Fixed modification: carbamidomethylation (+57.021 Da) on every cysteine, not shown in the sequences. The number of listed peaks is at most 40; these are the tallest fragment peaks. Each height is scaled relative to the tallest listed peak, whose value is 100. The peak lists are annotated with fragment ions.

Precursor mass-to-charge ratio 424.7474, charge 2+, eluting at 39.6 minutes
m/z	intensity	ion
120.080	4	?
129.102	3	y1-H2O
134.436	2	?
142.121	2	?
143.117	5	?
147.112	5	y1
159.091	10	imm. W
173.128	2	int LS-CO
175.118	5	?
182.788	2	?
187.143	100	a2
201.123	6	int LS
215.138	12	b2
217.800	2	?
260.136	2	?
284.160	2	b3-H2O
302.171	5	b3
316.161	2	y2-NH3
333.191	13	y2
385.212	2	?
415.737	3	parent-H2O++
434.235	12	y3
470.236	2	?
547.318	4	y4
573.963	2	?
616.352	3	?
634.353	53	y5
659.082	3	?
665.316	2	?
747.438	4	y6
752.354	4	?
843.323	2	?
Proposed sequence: TLSLTWK
Probability correct: 0.99
Other candidates: none close
Chemical formula: C40H65N9O11
Calculated mass: 847.4804 Da
Precursor mass error: -0.1 ppm
Bond coverage: 6 of 6
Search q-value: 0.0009
Source protein: N(6)-L-threonylcarbamoyladenine synthase (CELE_Y71H2AM.1, Q9BL28)
Location: 97-103
Taxon: Caenorhabditis elegans
Observed mass: 847.480 Da
Stretches of unproven order: none

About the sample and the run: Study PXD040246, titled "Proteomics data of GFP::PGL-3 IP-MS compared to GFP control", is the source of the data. The sample was prepared from Caenorhabditis elegans. The proteins underwent trypsin digestion. Instrument and fragmentation method: Orbitrap Exploris 480, HCD.